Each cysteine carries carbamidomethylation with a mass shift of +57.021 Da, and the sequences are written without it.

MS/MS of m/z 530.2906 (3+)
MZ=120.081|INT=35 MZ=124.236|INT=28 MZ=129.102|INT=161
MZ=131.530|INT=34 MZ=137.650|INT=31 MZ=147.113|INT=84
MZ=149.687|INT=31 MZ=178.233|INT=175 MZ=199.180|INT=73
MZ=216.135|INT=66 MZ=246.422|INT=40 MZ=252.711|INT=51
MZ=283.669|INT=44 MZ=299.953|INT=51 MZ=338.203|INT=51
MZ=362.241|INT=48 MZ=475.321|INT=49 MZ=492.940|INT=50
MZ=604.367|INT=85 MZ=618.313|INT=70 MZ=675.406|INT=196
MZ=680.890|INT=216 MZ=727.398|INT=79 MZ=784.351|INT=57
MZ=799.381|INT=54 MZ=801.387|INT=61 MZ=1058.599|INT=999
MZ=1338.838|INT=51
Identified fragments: 147.113 is y1, 362.241 is y3, 475.321 is y4, 604.367 is y5, 675.406 is y6, 338.203 is y6(2+), 680.890 is y12(2+), 129.102 is y1-H2O, 784.351 is b7-NH3
Peptide candidates:
  NNTDKVEIAEISKK - 0.99
Molecular formula: C67H117N19O25 | Precursor mass error: +2.0 ppm | Matched intensity: 32% | Bonds covered: 6 of 13 | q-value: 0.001 | From protein: Uncharacterized protein LOC113495061 isoform X1 (LOC113495061, A0A7E5VME9) | Protein's organism: Trichoplusia ni | Residues whose order the peaks leave open: T3-I8, S12-K13

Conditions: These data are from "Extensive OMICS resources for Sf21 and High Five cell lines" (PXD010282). The study covers Spodoptera frugiperda and Trichoplusia ni. enzyme=trypsin. Processing: isotope clusters collapsed and converted to charge 1; other peaks left as measured.